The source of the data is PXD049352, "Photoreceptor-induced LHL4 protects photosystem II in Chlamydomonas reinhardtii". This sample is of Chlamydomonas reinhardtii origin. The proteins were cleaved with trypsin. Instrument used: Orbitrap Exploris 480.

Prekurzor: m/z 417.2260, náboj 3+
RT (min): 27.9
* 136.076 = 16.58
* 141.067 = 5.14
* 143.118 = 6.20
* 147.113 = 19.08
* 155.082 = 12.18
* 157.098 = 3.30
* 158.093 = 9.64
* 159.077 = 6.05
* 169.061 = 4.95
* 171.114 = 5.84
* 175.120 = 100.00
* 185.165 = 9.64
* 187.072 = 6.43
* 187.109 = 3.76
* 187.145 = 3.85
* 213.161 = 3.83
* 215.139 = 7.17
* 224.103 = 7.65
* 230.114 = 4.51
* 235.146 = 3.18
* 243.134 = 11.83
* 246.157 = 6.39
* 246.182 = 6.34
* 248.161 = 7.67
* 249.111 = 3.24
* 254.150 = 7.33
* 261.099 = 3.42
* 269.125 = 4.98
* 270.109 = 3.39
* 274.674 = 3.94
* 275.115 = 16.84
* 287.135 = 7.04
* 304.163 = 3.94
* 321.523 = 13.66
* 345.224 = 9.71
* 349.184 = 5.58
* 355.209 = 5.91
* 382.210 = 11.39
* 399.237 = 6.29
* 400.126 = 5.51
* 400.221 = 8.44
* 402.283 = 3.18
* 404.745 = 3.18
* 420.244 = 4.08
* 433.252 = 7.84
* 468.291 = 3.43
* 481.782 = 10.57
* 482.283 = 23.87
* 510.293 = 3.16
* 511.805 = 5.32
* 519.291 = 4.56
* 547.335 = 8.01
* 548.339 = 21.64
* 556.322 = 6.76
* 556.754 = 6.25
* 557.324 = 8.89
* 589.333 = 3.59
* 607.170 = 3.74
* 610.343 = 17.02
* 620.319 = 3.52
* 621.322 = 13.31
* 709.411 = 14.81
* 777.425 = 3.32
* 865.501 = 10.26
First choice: EGTPGVVQHVAR [high]
Theoretical neutral mass: 1248.6575 Da | Share of listed intensity explained: 50% | Backbone bonds with an ion: 10 of 11 | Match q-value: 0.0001 | Protein's organism: Chlamydomonas reinhardtii
Interpreted peaks: y1 at 175.120, y4 at 482.283, y5 at 610.343, y6 at 709.411, y9 3+ at 321.523, internal-PG at 155.082, y9 2+ at 481.782, y8 at 865.501, y3 at 345.224, y1-NH3 at 158.093, y8 2+ at 433.252, internal-PGV at 254.150, b2 at 187.072, y2 at 246.157, internal-VA-CO at 143.118, a2 at 159.077, y6 2+ at 355.209, internal-VA at 171.114, b2-H2O at 169.061, b3-H2O at 270.109, internal-GV at 157.098, y7 2+ at 404.745